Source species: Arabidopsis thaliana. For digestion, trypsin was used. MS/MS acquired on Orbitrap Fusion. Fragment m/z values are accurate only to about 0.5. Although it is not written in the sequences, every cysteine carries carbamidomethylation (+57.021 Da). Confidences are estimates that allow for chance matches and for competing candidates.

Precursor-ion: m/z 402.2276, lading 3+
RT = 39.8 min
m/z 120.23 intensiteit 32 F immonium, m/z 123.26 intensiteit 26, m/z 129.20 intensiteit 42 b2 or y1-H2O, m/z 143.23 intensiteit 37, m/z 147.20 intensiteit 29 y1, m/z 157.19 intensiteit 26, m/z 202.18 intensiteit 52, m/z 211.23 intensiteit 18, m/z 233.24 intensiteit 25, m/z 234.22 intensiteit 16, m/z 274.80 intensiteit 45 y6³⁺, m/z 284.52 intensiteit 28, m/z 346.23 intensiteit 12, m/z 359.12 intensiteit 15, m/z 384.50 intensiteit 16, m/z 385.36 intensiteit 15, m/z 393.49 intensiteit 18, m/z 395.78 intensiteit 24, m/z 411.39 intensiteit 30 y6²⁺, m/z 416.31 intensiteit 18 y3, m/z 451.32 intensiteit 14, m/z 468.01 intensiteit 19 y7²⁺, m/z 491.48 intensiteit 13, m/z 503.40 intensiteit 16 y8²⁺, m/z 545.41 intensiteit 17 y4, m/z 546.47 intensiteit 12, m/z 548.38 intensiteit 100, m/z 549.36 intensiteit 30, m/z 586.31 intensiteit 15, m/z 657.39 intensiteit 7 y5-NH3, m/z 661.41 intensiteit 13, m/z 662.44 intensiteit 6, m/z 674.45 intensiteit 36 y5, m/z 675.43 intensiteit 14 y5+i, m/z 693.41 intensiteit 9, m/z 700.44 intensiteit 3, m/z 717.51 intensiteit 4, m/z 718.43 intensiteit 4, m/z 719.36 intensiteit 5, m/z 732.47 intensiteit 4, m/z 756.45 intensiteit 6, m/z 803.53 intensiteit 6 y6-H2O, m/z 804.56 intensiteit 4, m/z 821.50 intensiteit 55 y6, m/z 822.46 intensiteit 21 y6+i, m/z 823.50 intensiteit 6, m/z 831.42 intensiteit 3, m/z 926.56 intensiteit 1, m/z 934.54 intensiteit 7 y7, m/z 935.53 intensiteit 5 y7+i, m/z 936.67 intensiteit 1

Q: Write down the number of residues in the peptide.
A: 11 amino acid residues.

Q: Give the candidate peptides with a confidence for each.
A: GAAAIFEEIRK
Match confidence: secure, 99%